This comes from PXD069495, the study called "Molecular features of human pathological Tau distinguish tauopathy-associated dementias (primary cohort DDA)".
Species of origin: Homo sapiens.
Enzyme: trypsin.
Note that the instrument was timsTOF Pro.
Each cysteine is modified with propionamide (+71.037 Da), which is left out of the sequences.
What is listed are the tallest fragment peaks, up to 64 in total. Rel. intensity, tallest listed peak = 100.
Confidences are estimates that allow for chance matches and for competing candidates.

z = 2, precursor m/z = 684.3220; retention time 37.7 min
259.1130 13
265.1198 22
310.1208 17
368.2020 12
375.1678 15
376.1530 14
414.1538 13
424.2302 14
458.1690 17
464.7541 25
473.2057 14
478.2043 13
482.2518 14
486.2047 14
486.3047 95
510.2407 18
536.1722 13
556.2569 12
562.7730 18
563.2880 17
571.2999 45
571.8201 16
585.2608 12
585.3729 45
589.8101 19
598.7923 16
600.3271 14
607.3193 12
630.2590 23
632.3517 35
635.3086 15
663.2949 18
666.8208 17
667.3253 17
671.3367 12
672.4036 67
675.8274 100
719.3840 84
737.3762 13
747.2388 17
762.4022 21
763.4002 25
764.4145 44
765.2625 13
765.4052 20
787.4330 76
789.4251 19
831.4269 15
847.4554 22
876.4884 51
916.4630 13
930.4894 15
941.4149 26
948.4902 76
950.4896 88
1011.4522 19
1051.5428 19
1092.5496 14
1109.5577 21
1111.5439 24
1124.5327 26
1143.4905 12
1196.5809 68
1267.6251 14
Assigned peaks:
| m/z | ion |
|---|---|
| 486.30 | y4 |
| 950.49 | y8 |
| 787.43 | y7 |
| 672.40 | y6 |
| 585.37 | y5 |
| 1124.53 | y9 |
| 562.77 | y9^2+ |
| 765.26 | b6-18 |
Best hit: ENCYDSVPITR
Estimated confidence: 99%
Modifications: only the fixed ones
Error: +7.8 ppm
Matched intensity: 25%
Organism: Homo sapiens
Residues whose order the peaks leave open: E1-N2, P8-R11